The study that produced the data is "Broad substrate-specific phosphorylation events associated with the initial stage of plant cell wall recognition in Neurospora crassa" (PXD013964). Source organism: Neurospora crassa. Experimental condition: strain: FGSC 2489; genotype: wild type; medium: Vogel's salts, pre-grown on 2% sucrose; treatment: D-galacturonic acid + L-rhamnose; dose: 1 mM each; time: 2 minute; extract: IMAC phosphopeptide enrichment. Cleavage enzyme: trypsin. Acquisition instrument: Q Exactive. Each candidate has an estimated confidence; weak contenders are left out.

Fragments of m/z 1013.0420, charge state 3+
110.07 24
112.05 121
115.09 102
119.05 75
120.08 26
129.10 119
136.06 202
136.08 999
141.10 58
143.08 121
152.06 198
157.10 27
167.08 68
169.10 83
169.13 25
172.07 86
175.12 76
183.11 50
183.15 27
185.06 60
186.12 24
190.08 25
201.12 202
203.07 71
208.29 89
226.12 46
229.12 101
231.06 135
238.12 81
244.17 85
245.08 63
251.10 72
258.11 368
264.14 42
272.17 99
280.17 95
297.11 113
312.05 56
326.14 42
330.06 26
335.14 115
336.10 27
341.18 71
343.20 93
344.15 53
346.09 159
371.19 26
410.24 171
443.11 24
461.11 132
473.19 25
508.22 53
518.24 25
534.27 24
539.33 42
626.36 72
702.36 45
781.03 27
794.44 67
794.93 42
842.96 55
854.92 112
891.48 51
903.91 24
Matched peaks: a2 115.09, imm Y 136.08, b2 143.08, b3 258.11, y2 297.11, internal GYGG 335.14, a4 343.20, internal DID 344.15, internal DDD 346.09, b4 371.19, internal DDDD 461.11, internal DIDE 473.19
Peptide call: AADIDEDDEDDDRGYGGSGVEVDDDDYD
Match confidence: low, 60%
Observed mass: 3036.104 Da